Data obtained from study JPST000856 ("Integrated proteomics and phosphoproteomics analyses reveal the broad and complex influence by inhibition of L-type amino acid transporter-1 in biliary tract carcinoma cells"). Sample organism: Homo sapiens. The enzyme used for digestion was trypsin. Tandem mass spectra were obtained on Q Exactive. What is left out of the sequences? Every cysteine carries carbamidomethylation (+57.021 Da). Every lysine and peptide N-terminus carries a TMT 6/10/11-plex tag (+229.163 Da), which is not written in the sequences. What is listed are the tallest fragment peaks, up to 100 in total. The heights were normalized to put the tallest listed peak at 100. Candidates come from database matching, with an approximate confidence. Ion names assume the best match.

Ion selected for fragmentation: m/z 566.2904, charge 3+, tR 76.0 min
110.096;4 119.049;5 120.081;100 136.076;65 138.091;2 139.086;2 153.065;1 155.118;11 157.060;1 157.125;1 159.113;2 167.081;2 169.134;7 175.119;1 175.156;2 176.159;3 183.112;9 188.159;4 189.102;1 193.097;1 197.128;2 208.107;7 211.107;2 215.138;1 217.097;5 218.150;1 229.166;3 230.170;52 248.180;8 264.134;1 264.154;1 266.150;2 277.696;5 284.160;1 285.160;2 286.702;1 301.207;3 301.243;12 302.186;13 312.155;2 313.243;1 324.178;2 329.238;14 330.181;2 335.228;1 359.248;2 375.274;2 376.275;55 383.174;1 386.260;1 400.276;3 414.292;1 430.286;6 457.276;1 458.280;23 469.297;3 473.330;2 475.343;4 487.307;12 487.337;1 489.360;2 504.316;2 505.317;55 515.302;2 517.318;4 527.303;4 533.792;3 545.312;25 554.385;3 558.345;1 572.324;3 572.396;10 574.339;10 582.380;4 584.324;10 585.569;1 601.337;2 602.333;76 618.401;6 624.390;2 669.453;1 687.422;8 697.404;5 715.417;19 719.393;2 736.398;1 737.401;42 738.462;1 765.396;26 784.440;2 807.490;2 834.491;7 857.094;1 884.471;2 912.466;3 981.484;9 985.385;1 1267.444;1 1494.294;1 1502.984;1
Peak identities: {"376.275": "y1 +K", "505.317": "y2 +E", "618.401": "y3 +L", "329.238": "b1 +V", "458.280": "b2 +E", "545.312": "b3 +S", "602.333": "b4 +G", "765.396": "b5 +Y", "912.466": "b6 +F", "359.248": "y1-NH3", "487.307": "y2-H2O", "687.422": "y4-H3PO4", "834.491": "y5-H3PO4", "527.303": "b3-H2O", "584.324": "b4-H2O", "981.484": "b7-H3PO4", "301.243": "a1", "430.286": "a2", "517.318": "a3", "574.339": "a4", "737.401": "a5", "884.471": "a6", "120.081": "imm(F)", "136.076": "imm(Y)", "230.170": "tag ion"}
Peptide call: VESGYFS[Phospho]LEK (99%)
Mods: phosphorylation on S7; Molecular formula: C69[13C]8H120N13[15N]2O25P; Calculated mass: 1695.8526 Da; Intensity explained: 74%; Cleavages seen: 9 of 9; Source protein: Myosin phosphatase Rho-interacting protein (MPRIP, Q6WCQ1); Position in protein: 263-272; Species: Homo sapiens; Residues whose order the peaks leave open: none